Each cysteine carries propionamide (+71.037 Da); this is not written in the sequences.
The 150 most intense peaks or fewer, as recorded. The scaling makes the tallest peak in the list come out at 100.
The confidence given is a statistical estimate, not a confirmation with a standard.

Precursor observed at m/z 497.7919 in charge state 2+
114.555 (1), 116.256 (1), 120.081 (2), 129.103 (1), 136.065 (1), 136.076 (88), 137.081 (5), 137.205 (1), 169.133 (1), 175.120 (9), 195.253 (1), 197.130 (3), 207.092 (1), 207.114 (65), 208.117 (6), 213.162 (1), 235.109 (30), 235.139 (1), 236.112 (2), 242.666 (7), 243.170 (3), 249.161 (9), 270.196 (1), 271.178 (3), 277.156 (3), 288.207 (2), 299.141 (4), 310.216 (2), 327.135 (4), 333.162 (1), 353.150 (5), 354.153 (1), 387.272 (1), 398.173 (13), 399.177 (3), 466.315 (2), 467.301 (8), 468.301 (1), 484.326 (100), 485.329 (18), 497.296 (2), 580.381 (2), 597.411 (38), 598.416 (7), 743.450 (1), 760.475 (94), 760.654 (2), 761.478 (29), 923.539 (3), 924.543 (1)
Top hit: AYYLPVIR, almost certain
Chemical formula: C49H75N11O11; Theoretical neutral mass: 993.5648 Da; Cleavages seen: 7 of 7; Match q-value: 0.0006; Order taken from the database: none
Matched peaks: 484.326 y4, 760.475 y6, 136.076 immonium Y, 207.114 a2, 597.411 y5, 235.109 b2, 761.478 y6 iso1, 485.329 y4 iso1, 398.173 b3, 249.161 int(YL-CO), 175.120 y1, 467.301 y4-NH3, 598.416 y5 iso1, 242.666 y4++, 208.117 a2 iso1, 137.081 immonium Y iso1, 299.141 int(YY-CO), 327.135 int(YY), 197.130 int(PV), 923.539 y7, 277.156 int(YL), 271.178 y2-NH3, 399.177 b3 iso1, 243.170 y4++ iso1, 236.112 b2 iso1, 288.207 y2, 466.315 y4-H2O, 580.381 y5-NH3, 310.216 int(LPV), 387.272 y3, 468.301 y4-NH3 iso1, 924.543 y7 iso1, 169.133 int(PV-CO), 213.162 int(VI), 743.450 y6-NH3, 270.196 y2-H2O

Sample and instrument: The sample is from Desulfofundulus sp. TPOSR. Sample conditions: strain: TPOSR (DSM 110707); genome: GCF_011393055.1; material: cells; treatment: lactate (20 mM) as electron donor; time: mid-exponential phase. Protein digestion was performed with trypsin. Tandem mass spectra were obtained on Orbitrap Exploris 480 by means of HCD fragmentation.